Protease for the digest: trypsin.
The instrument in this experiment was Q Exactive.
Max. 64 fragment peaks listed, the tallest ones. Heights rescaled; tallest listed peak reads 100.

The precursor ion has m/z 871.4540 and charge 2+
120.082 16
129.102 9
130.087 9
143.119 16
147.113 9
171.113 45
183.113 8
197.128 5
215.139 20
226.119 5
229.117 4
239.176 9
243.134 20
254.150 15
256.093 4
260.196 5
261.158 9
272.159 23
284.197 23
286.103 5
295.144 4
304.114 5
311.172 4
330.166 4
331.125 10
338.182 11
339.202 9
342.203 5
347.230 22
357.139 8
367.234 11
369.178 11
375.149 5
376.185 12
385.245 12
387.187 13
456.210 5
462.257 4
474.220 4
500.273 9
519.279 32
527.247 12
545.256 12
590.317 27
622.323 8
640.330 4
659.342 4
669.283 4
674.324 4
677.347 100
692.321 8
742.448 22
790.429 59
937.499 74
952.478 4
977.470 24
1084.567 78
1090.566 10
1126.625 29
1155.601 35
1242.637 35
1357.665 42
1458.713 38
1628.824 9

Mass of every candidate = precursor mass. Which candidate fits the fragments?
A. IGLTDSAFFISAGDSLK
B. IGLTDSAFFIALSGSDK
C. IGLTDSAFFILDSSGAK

IGLTDSAFFISAGDSLK, candidate A. In terms of matched b and y ions, the counts are 20 for A, 15 for B and 15 for C.

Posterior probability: 0.99
Peak annotations:
ion	m/z
y1	147.113
y2	260.196
y3	347.230
y4	462.257
y5	519.279
y6	590.317
y7	677.347
y8	790.429
y9	937.499
y10	1084.567
y11	1155.601
y12	1242.637
y13	1357.665
y14	1458.713
y16	1628.824
b2	171.113
b3	284.197
b4	385.245
b5	500.273
b9	952.478
y1-H2O	129.102
y1-NH3	130.087
y7-H2O	659.342
b4-H2O	367.234
b7-H2O	640.330
a2	143.119
internal LT-H2O	197.128
internal LT	215.139
internal GLT-H2O	254.150
internal FI	261.158
internal GLT	272.159
internal TDS-H2O	286.103
internal FF	295.144
internal TDS	304.114
internal LTD	330.166
internal SAGD	331.125
internal TDSA	375.149
internal GLTD	387.187
imm F	120.082